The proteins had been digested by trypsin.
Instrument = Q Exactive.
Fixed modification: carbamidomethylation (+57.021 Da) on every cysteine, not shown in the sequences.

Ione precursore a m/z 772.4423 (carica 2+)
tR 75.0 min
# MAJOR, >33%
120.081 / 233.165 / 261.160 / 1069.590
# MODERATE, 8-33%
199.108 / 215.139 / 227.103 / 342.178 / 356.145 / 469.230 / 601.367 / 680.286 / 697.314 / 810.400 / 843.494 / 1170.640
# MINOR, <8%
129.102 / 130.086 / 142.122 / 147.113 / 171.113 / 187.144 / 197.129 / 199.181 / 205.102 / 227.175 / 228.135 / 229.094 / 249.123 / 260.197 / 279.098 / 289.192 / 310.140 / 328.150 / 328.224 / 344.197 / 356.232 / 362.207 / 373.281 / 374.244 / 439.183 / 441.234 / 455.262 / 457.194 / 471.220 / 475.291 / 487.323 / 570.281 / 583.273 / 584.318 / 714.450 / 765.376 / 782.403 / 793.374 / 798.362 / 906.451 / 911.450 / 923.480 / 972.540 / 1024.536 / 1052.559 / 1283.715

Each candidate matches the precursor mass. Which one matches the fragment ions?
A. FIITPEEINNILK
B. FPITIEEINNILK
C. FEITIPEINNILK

A fits best.

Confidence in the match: 0.99
Annotation:
immonium F: 120.081
y(1)-H2O: 129.102
y(1)-NH3: 130.086
y(1): 147.113
int TP-CO: 171.113
int IT-CO: 187.144
int IT-H2O: 197.129
int TP: 199.108
int II-CO: 199.181
int IT: 215.139
int PE: 227.103
int II: 227.175
int IN: 228.135
int NN: 229.094
a(2): 233.165
y(2): 260.197
b(2): 261.160
int TPE-H2O: 310.140
int TPE: 328.150
int IIT: 328.224
int INN: 342.178
int PEE: 356.145
b(3)-H2O: 356.232
y(3): 373.281
b(3): 374.244
int ITPE: 441.234
int INNI: 455.262
int TPEE: 457.194
int PEEI: 469.230
int EINN: 471.220
b(4): 475.291
y(4): 487.323
int PEEIN: 583.273
y(5): 601.367
int PEEINN: 697.314
y(6): 714.450
y(7): 843.494
y(8): 972.540
y(9)-NH3: 1052.559
y(9): 1069.590
y(10): 1170.640
y(11): 1283.715